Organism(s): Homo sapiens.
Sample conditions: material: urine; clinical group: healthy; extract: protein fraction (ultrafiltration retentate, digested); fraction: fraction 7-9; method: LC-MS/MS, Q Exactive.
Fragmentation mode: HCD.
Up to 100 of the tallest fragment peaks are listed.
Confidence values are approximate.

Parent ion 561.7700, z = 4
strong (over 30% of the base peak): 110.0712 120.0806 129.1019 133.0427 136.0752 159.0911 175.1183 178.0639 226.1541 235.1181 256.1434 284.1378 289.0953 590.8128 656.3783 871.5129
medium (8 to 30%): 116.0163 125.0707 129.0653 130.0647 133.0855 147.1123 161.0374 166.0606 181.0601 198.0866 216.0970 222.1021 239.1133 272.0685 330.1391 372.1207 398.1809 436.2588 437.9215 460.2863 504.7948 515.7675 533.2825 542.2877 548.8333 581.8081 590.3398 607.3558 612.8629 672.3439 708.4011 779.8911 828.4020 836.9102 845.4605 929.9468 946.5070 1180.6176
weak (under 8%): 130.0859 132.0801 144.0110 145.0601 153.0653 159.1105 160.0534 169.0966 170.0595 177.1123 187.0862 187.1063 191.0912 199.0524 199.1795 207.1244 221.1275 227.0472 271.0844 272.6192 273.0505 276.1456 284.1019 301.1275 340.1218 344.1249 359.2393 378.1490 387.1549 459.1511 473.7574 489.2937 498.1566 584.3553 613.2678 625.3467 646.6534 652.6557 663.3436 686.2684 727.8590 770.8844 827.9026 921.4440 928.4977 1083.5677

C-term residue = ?
Arginine, written R.

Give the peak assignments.
175.1183 [y1 +R]; 359.2393 [y3 +AL]; 460.2863 [y4 +T]; 607.3558 [y5 +F]; 708.4011 [y6 +T]; 845.4605 [y7 +H]; 946.5070 [y8 +T]; 473.7574 [y8^2+]; 1083.5677 [y9 +H]; 542.2877 [y9^2+]; 1180.6176 [y10 +P]; 590.8128 [y10^2+]; 672.3439 [y11^2+ +Y]; 779.8911 [y13^2+ +SQ]; 836.9102 [y14^2+ +N]; 929.9468 [y15^2+ +W]; 652.6557 [y16^3+ +P]; 289.0953 [b2 +C[Carbamidomethyl]Q]; 686.2684 [b5 +PWN]; 928.4977 [y8-H2O]; 533.2825 [y9-H2O^2+]; 581.8081 [y10-H2O^2+]; 663.3436 [y11-H2O^2+]; 727.8590 [y12-NH3^2+]; 770.8844 [y13-H2O^2+]; 827.9026 [y14-H2O^2+]; 828.4020 [y14-NH3^2+]; 921.4440 [y15-NH3^2+]; 271.0844 [b2-H2O]; 272.0685 [b2-NH3]; 133.0427 [a1]; 198.0866 [int. SQ-H2O]; 207.1244 [int. PH-CO]; 216.0970 [int. SQ]; 235.1181 [int. PH]; 239.1133 [int. HT]; 256.1434 [int. PW-CO]; 284.1378 [int. PW]; 301.1275 [int. WN]; 330.1391 [int. NSQ]; 398.1809 [int. PWN]; 613.2678 [int. PWNSQ]; 110.0712 [Imm-H]; 120.0806 [Imm-F]; 136.0752 [Imm-Y]; 159.0911 [Imm-W]

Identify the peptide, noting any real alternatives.
1. C[Carbamidomethyl]QPWNSQYPHTHTFTALR: probable

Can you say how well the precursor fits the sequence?
The m/z calculates to 561.7655, so the error is +7.9 ppm.

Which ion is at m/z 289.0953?
Ion: b2. m/z: 289.0953. Corresponds to the first 2 residues (CQ), charge 1+.

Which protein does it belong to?
Inactive tyrosine-protein kinase transmembrane receptor ROR1 (ROR1, Q01973), residues 334 to 351.